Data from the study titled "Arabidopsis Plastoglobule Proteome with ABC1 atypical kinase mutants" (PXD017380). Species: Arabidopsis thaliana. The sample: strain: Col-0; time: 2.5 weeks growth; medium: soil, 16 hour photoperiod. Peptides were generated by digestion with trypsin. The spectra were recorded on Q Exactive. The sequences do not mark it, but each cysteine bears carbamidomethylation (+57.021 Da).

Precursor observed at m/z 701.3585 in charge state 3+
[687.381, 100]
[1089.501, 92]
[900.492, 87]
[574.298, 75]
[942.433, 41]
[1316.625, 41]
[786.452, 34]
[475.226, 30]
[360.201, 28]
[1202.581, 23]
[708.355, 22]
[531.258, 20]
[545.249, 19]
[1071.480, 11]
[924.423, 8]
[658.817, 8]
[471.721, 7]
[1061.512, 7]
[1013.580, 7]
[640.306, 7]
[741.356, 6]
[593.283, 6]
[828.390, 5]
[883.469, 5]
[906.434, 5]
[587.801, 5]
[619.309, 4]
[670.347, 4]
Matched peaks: 360.201 y3 +ANR; 475.226 y4 +D; 574.298 y5 +V; 687.381 y6 +L; 786.452 y7 +V; 900.492 y8 +N; 1013.580 y9 +L; 640.306 b6; 741.356 b7 +T; 828.390 b8 +S; 942.433 b9 +N; 471.721 b9(2+); 1089.501 b10 +F; 545.249 b10(2+); 1202.581 b11 +L; 1316.625 b12 +N; 658.817 b12(2+); 708.355 b13(2+) +V; 670.347 y6-NH3; 883.469 y8-NH3; 924.423 b9-H2O; 1071.480 b10-H2O; 593.283 b11-NH3(2+); 1061.512 a10
Sequence: SSLQSHTSNFLNVLVDANR
Confidence: 0.99
PTMs: none | Theoretical neutral mass: 2101.0552 Da | Error: -0.7 ppm | Intensity explained: 95% | Bond coverage: 11 of 18 | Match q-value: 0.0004 | From protein: ATP synthase subunit delta, chloroplastic (ATPD, Q9SSS9) | Neutral mass: 2101.054 Da | Residues the ladder does not order: S1-H6, A17-R19